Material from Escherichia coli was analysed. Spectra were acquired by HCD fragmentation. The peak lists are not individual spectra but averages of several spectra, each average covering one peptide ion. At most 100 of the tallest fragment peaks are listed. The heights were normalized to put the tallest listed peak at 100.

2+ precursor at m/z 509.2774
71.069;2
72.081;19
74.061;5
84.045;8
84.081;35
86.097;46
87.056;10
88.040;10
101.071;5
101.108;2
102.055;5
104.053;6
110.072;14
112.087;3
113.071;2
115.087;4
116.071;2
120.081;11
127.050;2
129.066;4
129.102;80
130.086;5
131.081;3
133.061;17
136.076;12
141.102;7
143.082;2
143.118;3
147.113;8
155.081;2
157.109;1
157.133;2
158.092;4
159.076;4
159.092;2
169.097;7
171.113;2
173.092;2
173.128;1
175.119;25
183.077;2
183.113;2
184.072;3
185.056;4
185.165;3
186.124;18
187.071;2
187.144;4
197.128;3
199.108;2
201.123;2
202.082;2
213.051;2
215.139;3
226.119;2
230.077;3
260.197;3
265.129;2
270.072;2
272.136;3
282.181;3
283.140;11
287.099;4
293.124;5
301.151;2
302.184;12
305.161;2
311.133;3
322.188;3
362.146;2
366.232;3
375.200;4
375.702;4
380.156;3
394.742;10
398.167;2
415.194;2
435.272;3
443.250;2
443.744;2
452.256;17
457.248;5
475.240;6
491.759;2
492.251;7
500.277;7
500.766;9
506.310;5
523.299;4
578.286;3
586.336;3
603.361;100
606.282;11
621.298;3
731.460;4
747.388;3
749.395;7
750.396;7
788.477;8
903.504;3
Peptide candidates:
1. NN[Deamidated]GKPALFR, 99%
Molecular formula: C45H72N14O13
Monoisotopic mass: 1016.5403 Da
Explained intensity: 53%
Bond coverage: 8 of 8
Protein: FKBP-type 16 kDa peptidyl-prolyl cis-trans isomerase (fkpB, P0AEM0)
Position in protein: 30-38
Stretches of unproven order: none
Marked peaks: immonium K-NH3 (84.081), immonium L/I (86.097), a1 (87.056), immonium K (101.108), immonium R-NH3 (112.087), immonium F (120.081), internal-PA-CO (141.102), y1-H2O (157.109), y1-NH3 (158.092), internal-PA (169.097), y1 (175.119), internal-GK (186.124), a2 (202.082), b2-NH3 (213.051), b2 (230.077), b3-NH3 (270.072), internal-PAL (282.181), b6-H2O++ (283.140), b3 (287.099), internal-N[Deamidated]GK (301.151), y5++ (302.184), y2-NH3 (305.161), y2 (322.188), y6++ (366.232), y7++ (394.742), b4-NH3 (398.167), b4 (415.194), y3 (435.272), y8-NH3++ (443.744), y8++ (452.256), precursor-H2O++ (500.277), precursor-NH3++ (500.766), y4 (506.310), y5-NH3 (586.336), y5 (603.361), y6 (731.460), y7 (788.477), y8 (903.504)